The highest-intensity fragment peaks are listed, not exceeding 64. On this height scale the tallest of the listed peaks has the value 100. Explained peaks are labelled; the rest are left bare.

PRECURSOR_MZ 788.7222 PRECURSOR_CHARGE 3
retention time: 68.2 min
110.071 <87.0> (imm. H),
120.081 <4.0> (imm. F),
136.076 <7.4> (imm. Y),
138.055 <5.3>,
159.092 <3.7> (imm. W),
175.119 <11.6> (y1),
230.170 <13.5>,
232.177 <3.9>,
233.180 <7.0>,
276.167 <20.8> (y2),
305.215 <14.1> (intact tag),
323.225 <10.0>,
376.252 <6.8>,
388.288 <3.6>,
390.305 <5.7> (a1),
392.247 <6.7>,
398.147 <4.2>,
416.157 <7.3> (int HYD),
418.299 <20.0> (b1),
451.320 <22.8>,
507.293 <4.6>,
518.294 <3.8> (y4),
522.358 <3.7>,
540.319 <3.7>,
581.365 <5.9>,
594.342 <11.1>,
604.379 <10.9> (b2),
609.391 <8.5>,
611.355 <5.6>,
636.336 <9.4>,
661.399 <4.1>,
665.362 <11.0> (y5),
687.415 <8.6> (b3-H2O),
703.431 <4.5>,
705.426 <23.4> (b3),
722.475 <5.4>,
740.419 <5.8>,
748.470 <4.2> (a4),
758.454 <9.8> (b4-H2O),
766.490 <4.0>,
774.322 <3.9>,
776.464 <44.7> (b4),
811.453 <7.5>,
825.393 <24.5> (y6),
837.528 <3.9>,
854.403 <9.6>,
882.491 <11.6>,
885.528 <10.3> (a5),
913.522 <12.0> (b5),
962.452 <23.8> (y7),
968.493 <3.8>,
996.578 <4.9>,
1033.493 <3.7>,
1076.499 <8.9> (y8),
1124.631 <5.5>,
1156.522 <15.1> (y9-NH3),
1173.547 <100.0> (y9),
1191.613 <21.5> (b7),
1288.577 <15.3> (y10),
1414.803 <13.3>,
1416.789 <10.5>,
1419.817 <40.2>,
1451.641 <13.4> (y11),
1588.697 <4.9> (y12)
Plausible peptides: {"[TMTpro]-IWTAHYDPNHC[Carbamidomethyl]FIETR": 0.99}
Mods: a TMTpro tag on the N-terminus and carbamidomethylation on C11; Theoretical neutral mass: 2363.1442 Da; Share of listed intensity explained: 66%; From protein: Alpha-1,3/1,6-mannosyltransferase ALG2 (Alg2, A6KJG8); Protein positions: 49-64; Order not fixed by the main ion series: I13-E14

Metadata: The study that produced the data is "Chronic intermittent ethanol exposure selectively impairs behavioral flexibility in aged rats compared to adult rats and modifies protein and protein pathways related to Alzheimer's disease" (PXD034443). The sample under study is from Rattus norvegicus. Sample details: material: hippocampus; time: young adult (8 weeks old at start); tmt mix: ethanol gavage and water gavage rats; fraction: 7. The protease used was trypsin. Recorded on Q Exactive HF.